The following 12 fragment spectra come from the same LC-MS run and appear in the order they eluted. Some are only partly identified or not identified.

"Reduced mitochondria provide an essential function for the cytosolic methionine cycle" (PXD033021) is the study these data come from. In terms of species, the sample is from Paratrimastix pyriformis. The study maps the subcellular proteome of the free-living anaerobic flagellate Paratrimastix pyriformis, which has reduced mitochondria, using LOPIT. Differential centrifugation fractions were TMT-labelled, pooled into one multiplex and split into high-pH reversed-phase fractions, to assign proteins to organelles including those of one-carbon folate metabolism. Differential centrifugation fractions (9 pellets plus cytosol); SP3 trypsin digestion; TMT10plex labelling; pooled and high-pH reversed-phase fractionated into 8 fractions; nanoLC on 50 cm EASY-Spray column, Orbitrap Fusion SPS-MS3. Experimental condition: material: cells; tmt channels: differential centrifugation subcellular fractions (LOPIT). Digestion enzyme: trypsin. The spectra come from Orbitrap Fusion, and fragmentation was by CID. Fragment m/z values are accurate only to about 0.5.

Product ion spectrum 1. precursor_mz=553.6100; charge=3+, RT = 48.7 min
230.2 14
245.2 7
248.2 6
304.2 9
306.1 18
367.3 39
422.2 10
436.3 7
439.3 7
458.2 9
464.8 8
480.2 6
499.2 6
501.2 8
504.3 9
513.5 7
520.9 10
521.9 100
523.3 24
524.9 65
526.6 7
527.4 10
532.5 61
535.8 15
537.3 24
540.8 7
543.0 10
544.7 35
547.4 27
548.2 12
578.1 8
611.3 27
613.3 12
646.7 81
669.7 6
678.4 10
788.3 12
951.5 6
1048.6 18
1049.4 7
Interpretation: [TMT6plex]-HPM[Oxidation]PYGNLAEQ[Deamidated]R - 98%
Precursor error: -0.2 ppm | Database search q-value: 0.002 | Species: Paratrimastix pyriformis
Fragment matches: 304.2: y2 | 306.1: b3++ | 367.3: b1 | 464.8: b6++ | 504.3: y4 | 521.9: b7++ | 524.9: y9++ | 611.3: b3 | 646.7: y11++ | 678.4: b10++ | 951.5: y8 | 1048.6: y9 | 1049.4: y9 13C

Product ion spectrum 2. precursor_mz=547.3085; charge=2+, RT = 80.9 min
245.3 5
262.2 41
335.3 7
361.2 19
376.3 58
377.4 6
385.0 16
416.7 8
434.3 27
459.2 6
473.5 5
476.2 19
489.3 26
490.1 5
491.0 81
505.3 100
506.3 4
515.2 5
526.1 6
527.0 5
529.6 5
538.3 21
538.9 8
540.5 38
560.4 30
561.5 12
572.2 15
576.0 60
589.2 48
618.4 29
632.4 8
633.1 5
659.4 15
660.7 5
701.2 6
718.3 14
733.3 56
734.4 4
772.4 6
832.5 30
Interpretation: FNVDIEK[TMT6plex] - 99%
Precursor error: +0.6 ppm | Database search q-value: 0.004 | Species: Paratrimastix pyriformis
Fragment matches: 262.2: b2 | 361.2: b3 | 376.3: y1 | 377.4: y1 13C | 416.7: y5++ | 459.2: b4-NH3 | 476.2: b4 | 505.3: y2 | 506.3: y2 13C | 538.3: precursor-H2O++ | 572.2: b5-NH3 | 589.2: b5 | 618.4: y3 | 701.2: b6-NH3 | 718.3: b6 | 733.3: y4 | 734.4: y4 13C | 832.5: y5

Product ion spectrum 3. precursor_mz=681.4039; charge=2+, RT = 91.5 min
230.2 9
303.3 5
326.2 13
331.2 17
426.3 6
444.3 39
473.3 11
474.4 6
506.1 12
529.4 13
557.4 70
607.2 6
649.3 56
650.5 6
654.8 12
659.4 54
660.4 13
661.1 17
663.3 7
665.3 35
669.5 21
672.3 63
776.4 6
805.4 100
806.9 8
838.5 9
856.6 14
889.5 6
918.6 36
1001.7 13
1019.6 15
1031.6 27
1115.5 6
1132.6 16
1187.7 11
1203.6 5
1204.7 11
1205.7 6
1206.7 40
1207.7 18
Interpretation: [TMT6plex]-TLLPTTYPAR - 99%
Precursor error: +1.1 ppm | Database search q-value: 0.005 | Species: Paratrimastix pyriformis
Fragment matches: 303.3: a1 | 326.2: y3-NH3 | 331.2: b1 | 426.3: b2-H2O | 444.3: b2 | 506.1: y4 | 529.4: a3 | 557.4: b3 | 607.2: y5 | 672.3: precursor-H2O++ | 805.4: y7 | 838.5: b6-H2O | 856.6: b6 | 918.6: y8 | 1001.7: b7-H2O | 1019.6: b7 | 1031.6: y9 | 1187.7: b9

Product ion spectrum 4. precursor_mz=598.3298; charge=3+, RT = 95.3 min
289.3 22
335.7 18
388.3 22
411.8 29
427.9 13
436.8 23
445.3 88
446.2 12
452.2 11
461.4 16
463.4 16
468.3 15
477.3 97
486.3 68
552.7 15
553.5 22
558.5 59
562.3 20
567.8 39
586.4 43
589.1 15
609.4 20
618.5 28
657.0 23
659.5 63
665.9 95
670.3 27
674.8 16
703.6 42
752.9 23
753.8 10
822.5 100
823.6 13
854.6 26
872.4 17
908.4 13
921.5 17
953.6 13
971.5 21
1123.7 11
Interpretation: [TMT6plex]-NAAIAN[Deamidated]SVYTIGVNR - 95%
Precursor error: -0.4 ppm | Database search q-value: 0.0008 | Species: Paratrimastix pyriformis
Fragment matches: 289.3: y2 | 388.3: y3 | 411.8: y7++ | 427.9: b7-H2O++ | 436.8: b7++ | 445.3: y4 | 446.2: y4 13C | 461.4: y8++ | 468.3: b3-H2O | 477.3: b8-H2O++ | 486.3: b3 or b8++ | 553.5: y10-H2O++ | 558.5: y5 | 562.3: y10++ | 567.8: b9++ | 589.1: y11-H2O++ | 609.4: b10-H2O++ | 618.5: b10++ | 659.5: y6 | 665.9: b11-H2O++ | 670.3: b5 | 674.8: b11++ | 703.6: b12++ | 752.9: b13++ | 822.5: y7 | 823.6: y7 13C | 872.4: b7 | 921.5: y8 | 953.6: b8-H2O | 971.5: b8 | 1123.7: y10

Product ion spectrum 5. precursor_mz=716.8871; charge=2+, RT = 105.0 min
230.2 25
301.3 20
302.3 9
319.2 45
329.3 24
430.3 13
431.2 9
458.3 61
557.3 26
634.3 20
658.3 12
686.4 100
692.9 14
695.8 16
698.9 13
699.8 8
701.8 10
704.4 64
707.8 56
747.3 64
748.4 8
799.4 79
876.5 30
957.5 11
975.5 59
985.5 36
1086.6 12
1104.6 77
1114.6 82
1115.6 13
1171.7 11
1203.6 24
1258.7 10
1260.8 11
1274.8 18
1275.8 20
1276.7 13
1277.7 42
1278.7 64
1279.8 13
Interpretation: [TMT6plex]-VQ[Deamidated]VELWEGSR - 99%
Precursor error: +2.5 ppm | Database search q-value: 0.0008 | Species: Paratrimastix pyriformis
Fragment matches: 301.3: a1 | 319.2: y3 | 329.3: b1 | 430.3: a2 | 458.3: b2 | 557.3: b3 | 634.3: y5 | 686.4: b4 | 707.8: precursor-H2O++ | 747.3: y6 | 748.4: y6 13C | 799.4: b5 | 876.5: y7 | 957.5: y8-H2O | 975.5: y8 | 985.5: b6 | 1086.6: a7 or y9-H2O | 1104.6: y9 | 1114.6: b7 | 1115.6: b7 13C | 1171.7: b8 | 1258.7: b9

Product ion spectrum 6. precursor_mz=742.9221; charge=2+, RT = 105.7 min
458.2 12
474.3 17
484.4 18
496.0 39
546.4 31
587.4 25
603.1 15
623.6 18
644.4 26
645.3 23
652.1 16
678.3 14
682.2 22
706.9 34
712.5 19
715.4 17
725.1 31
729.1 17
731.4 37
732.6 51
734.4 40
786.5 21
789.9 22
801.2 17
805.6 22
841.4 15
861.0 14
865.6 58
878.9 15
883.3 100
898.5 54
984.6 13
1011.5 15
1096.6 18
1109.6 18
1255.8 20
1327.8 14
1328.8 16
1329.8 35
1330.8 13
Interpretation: [TMT6plex]-PFIGYNMGK[TMT6plex] - 99%
Precursor error: +2.3 ppm | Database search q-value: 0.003 | Species: Paratrimastix pyriformis
Fragment matches: 474.3: b2 | 546.4: y3-H2O | 587.4: b3 | 644.4: b4 | 678.3: y4 | 734.4: precursor-H2O++ | 841.4: y5 | 898.5: y6 | 1011.5: y7 | 1109.6: b8

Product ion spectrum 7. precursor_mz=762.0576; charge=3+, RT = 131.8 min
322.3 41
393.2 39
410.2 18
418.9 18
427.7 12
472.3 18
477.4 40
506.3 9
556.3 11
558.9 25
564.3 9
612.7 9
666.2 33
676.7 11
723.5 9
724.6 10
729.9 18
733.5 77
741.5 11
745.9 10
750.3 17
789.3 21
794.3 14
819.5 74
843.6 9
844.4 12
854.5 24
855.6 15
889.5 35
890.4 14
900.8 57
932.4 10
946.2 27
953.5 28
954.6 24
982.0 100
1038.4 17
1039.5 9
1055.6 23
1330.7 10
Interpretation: [TMT6plex]-EIPATIVYEDEQC[Carbamidomethyl]LAFR at M+1 - 99%
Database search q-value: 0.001 | Species: Paratrimastix pyriformis
Fragment matches: 322.3: y2 | 393.2: y3 | 427.7: b6++ | 472.3: b2 | 477.4: b7++ | 506.3: y4 | 558.9: b8++ | 666.2: y5 or y10++ | 723.5: b5-H2O | 741.5: b5 | 745.9: b11++ | 794.3: y6 | 854.5: b6 | 855.6: b6 13C | 889.5: b13++ | 946.2: b14++ | 953.5: b7 | 982.0: b15++ | 1038.4: y8 | 1039.5: y8 13C

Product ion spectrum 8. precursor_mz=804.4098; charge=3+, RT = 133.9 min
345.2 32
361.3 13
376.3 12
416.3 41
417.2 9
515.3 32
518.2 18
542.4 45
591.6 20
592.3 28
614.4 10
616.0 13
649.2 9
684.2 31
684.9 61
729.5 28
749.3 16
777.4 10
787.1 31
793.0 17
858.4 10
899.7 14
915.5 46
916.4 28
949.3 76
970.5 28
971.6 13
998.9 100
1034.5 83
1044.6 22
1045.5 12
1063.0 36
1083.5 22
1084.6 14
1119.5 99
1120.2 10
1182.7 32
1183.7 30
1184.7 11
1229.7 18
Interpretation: [TMT6plex]-MPYGEYLVNAQ[Deamidated]GEDVVAGIR - 70%; alternatively [TMT6plex]-MPYGEYLVN[Deamidated]AQGEDVVAGIR - 25%
These differ only in where the modification sits.
Species: Paratrimastix pyriformis
Fragment matches, taking the likeliest candidate: 345.2: y3 | 361.3: b1 | 416.3: y4 | 417.2: y4 13C | 515.3: y5 | 542.4: b7++ | 614.4: y6 | 684.2: b10++ | 729.5: y7 | 749.3: b11++ | 777.4: b12++ | 858.4: y8 | 899.7: b14++ | 915.5: y9 | 916.4: y9 13C | 949.3: b15++ | 970.5: b6 | 971.6: b6 13C | 998.9: b16++ | 1034.5: b17++ | 1044.6: y10 | 1045.5: y10 13C | 1063.0: b18++ | 1083.5: b7 | 1084.6: b7 13C | 1119.5: b19++ | 1182.7: b8 | 1183.7: b8 13C | 1229.7: y12

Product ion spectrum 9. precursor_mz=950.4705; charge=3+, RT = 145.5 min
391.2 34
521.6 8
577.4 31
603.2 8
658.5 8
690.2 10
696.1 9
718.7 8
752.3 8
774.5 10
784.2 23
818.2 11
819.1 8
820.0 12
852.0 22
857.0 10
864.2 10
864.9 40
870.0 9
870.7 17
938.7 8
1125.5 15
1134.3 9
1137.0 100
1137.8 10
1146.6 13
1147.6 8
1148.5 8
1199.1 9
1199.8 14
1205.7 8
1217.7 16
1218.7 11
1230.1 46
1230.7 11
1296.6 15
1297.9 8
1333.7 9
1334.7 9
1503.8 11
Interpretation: [TMT6plex]-LALNTC[Carbamidomethyl]C[Carbamidomethyl]AAEGLQAQAEQLWSQ[Deamidated]R at M+1 - 75%
Fragment matches: 391.2: y3 | 577.4: y4 | 696.1: b11++ | 752.3: b12++ | 852.0: b14++ | 1137.0: b19++ | 1146.6: y9 | 1147.6: y9 13C | 1217.7: y10 | 1218.7: y10 13C | 1230.1: b20++ | 1333.7: b10 | 1334.7: b10 13C | 1503.8: b12

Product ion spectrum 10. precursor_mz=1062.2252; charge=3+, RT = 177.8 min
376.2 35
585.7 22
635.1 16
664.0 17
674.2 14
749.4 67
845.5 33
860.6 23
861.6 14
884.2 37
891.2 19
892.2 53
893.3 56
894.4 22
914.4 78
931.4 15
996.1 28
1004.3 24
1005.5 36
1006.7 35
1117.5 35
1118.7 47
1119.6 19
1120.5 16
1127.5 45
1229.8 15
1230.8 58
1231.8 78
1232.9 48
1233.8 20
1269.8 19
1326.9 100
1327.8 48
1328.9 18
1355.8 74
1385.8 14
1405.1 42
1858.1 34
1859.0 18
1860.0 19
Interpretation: [TMT6plex]-WAADGDPLDVDLSC[Carbamidomethyl]IPLNAAWQAVK[TMT6plex] at M+1 - 75%; alternatively [TMT6plex]-WAADGDPLDVDLSC[Carbamidomethyl]IPLN[Deamidated]AAWQAVK[TMT6plex] - 15%
A deamidated peptide is hard to tell from a heavier isotope of the unmodified one.
Species: Paratrimastix pyriformis
Fragment matches, taking the likeliest candidate: 376.2: y1 | 664.0: y10++ | 674.2: y4 | 749.4: b12++ | 845.5: b6 | 860.6: y5 | 861.6: y5 13C | 931.4: y6 | 1127.5: b19++ | 1229.8: y9 | 1269.8: b10 | 1326.9: y10 | 1327.8: y10 13C | 1405.1: b24++ | 1858.1: b15 | 1859.0: b15 13C

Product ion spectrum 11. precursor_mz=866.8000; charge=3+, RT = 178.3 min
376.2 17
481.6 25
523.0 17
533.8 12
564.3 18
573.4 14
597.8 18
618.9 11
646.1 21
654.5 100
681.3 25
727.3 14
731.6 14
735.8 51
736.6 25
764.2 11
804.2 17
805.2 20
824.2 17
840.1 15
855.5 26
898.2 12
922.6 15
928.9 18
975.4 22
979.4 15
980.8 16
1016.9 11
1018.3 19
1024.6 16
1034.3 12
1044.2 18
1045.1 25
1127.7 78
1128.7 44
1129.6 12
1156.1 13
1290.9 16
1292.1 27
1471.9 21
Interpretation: [TMT6plex]-VSSDITFSQLYPLLNTDWLR at M+1 - 90%
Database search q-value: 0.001 | Species: Paratrimastix pyriformis
Fragment matches: 564.3: y9++ | 646.1: y10++ | 654.5: b10++ | 731.6: b5 | 735.8: b11++ | 804.2: y6 | 979.4: b7 | 1127.7: y9 | 1128.7: y9 13C | 1156.1: b18++

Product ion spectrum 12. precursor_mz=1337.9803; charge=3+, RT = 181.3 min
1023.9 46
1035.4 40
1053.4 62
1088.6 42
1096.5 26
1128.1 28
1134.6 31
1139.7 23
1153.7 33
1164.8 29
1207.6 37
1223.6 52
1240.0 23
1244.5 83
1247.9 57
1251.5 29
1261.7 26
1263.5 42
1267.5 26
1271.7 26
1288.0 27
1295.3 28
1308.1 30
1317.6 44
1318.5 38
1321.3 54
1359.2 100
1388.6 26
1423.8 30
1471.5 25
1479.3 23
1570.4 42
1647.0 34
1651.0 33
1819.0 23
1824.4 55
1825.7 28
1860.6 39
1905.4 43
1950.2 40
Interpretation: [TMT6plex]-LVETQLSSMVAEETAQVDYYTAQGLTEEAEM[Oxidation]ATR at M+2 - 60%
Fragment matches: 1023.9: b17++ | 1053.4: y9 | 1096.5: y19++ | 1153.7: b19-H2O++ | 1223.6: y11 | 1244.5: b20++ | 1317.6: b10 | 1318.5: b10 13C | 1321.3: b22-H2O++ | 1388.6: b11 | 1479.3: b25++ | 1647.0: b13 | 1819.0: b15 | 1825.7: y33-H2O++ or y33-NH3++